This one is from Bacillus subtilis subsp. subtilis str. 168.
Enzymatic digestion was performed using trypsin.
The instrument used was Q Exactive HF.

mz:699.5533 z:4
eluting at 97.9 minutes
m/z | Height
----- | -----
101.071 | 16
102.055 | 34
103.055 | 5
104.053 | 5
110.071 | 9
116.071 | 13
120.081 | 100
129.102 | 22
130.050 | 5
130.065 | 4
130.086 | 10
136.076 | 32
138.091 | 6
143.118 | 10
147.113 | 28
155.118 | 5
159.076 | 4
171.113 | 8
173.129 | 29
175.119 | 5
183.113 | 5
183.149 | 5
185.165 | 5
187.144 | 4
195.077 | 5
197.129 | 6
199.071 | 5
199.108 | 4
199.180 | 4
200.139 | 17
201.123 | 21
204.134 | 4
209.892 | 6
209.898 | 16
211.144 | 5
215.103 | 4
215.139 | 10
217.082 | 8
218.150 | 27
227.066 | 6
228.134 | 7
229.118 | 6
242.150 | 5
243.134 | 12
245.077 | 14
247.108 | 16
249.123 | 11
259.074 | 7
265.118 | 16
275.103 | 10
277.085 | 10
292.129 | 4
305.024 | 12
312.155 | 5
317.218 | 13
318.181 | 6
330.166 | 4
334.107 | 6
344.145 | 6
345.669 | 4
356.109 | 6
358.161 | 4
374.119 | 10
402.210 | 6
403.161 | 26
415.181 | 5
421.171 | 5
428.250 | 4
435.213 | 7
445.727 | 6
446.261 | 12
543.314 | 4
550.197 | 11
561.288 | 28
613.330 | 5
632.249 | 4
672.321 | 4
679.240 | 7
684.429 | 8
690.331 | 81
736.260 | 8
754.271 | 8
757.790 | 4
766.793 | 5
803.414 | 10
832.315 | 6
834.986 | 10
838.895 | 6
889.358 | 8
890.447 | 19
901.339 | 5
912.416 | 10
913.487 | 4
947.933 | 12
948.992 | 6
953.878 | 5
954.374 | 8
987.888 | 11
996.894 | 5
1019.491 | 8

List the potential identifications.
EYQM(ox)EGFAM(ox)FEHMIESIEDEVAK - probable, 95%

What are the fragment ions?
y1 147.113
y2 218.150
y3 317.218
y4 446.261
y5 561.288
y6 690.331
y6^2+ 345.669
y7 803.414
y7^2+ 402.210
y8 890.447
y8^2+ 445.727
y9 1019.491
y14^2+ 838.895
y15^2+ 912.416
y16^2+ 947.933
b3 421.171
b6 754.271
b7 901.339
b12^2+ 766.793
b13^2+ 832.315
b16^2+ 996.894
y1-H2O 129.102
y1-NH3 130.086
y2-H2O 200.139
y2-NH3 201.123
y4-H2O 428.250
y6-H2O 672.321
b2-H2O 275.103
b3-H2O 403.161
b4-H2O 550.197
b5-H2O 679.240
b6-H2O 736.260
b8-H2O 954.374
b12-H2O^2+ 757.790
b16-H2O^2+ 987.888
a1 102.055
a2 265.118
internal VA-CO 143.118
internal VA 171.113
internal ES-H2O 199.071
internal IE-CO 215.139
internal ES 217.082
internal ED-H2O 227.066
internal EV 229.118
internal IE 243.134
internal ED 245.077
internal M(ox)E-H2O 259.074
internal M(ox)E 277.085
internal YQ 292.129
internal IES-H2O 312.155
internal IES 330.166
internal M(ox)EG 334.107
internal DEV 344.145
internal EDE-H2O 356.109
internal IED 358.161
internal EDE 374.119
internal DEVA 415.181
imm Q 101.071
imm M 104.053
imm H 110.071
imm F 120.081
imm Y 136.076

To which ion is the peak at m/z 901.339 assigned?
What appears at m/z 901.339 is b7, namely the first 7 residues (EYQMEGF), charge 1+.

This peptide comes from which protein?
Protein translocase subunit SecA (secA, P28366), residues 751 to 773.